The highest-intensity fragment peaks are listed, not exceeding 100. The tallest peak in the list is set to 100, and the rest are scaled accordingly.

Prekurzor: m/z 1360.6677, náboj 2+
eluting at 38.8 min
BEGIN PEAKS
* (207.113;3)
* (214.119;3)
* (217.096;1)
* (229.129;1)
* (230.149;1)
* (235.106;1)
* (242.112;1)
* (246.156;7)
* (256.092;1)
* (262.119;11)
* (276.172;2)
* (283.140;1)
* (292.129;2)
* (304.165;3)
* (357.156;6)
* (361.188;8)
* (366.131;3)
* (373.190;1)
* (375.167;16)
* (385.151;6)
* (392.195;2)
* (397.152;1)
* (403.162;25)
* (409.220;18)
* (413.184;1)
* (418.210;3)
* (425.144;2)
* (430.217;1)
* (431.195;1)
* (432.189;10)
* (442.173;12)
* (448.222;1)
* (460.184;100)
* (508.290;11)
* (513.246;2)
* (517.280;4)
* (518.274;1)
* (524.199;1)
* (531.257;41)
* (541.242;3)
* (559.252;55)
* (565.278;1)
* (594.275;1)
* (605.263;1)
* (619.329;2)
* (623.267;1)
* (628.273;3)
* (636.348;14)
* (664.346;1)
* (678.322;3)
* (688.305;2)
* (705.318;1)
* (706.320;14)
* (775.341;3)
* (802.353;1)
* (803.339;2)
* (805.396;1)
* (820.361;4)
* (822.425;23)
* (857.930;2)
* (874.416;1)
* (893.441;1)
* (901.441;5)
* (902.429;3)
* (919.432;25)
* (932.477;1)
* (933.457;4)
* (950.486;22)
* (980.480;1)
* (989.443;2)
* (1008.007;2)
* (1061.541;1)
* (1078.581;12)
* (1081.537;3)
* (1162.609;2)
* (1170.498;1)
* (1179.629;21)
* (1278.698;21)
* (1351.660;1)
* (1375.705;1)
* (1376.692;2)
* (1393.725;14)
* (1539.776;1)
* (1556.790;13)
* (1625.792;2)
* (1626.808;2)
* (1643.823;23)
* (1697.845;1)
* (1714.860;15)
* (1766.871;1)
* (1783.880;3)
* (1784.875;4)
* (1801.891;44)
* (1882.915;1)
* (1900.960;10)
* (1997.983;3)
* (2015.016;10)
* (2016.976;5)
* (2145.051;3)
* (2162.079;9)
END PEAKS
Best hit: [-17.0265]-QGSFGVFNVSASYDVTKQWQVYAR (confidence 0.99)
Chemical formula: C125H178N32O37
Matched intensity: 92%
Source protein: Putative Vitamin B12 transporter BtuB (NITMOv2_1830, A0A0K2GBC1)
Position in protein: 621-644
Fragment annotation:
internal SF-CO 207.113
internal NV 214.119
internal SF-H2O 217.096
y2-NH3 229.129
internal TK 230.149
internal SF 235.106
y2 246.156
b3 256.092
internal FN 262.119
internal GSF 292.129
internal FGV 304.165
internal VFN 361.188
internal SYD 366.131
a4 375.167
b4-H2O 385.151
y3-NH3 392.195
b4 403.162
y3 409.220
internal GVFN 418.210
a5 432.189
b5-H2O 442.173
internal FNVS 448.222
b5 460.184
y4 508.290
a6 531.257
b6-H2O 541.242
b6 559.252
y5 636.348
a7 678.322
b7-H2O 688.305
b7 706.320
b8-H2O 802.353
b8-NH3 803.339
y6-NH3 805.396
b8 820.361
y6 822.425
y14++ 857.930
y15++ 901.441
b9 919.432
y7-NH3 933.457
y7 950.486
b10-NH3 989.443
y17++ 1008.007
y8 1078.581
y18++ 1081.537
y9-NH3 1162.609
y9 1179.629
y10 1278.698
precursor-H2O++ 1351.660
y11-H2O 1375.705
y11-NH3 1376.692
y11 1393.725
y12-NH3 1539.776
y12 1556.790
y13-NH3 1626.808
y13 1643.823
y14-NH3 1697.845
y14 1714.860
y15-H2O 1783.880
y15-NH3 1784.875
y15 1801.891
y16 1900.960
y17-NH3 1997.983
y17 2015.016
y18-NH3 2145.051
y18 2162.079

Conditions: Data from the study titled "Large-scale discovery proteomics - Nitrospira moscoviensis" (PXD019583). organism=Nitrospira moscoviensis. The sample: strain: M-1; genome: NZ_CP011801.1; material: cells; medium: NOB mineral salts medium with nitrite; setting: membrane bioreactor, steady state; extract: membrane protein fraction (DDM solubilised). The enzyme used for digestion was trypsin. The instrument used was Q Exactive.